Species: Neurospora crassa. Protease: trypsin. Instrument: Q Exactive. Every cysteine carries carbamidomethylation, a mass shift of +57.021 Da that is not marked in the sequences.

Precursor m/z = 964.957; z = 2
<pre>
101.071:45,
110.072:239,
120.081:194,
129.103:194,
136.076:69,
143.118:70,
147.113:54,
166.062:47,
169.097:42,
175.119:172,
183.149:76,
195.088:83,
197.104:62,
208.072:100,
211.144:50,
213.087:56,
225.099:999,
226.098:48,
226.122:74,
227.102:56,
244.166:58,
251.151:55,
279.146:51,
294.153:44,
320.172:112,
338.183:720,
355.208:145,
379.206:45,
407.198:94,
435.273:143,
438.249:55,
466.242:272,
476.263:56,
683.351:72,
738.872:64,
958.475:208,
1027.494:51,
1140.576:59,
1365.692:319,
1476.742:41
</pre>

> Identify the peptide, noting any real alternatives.
  SHLQPQLS[+79.9663]PSSHDFLR, confident

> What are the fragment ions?
175.12 y1
435.27 y3
958.48 y8
225.10 b2
338.18 b3
466.24 b4
1027.49 y9-H3PO4
1140.58 y10-H3PO4
1365.69 y12-H3PO4
683.35 y12-H3PO4++
320.17 b3-H2O
197.10 a2
438.25 a4
251.15 HL internal
476.26 HLQP internal
101.07 Q immonium
110.07 H immonium
120.08 F immonium

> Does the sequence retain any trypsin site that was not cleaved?
No missed sites.

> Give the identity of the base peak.
For m/z 225.099, the assignment is b2: the first 2 residues (SH), charge 1+.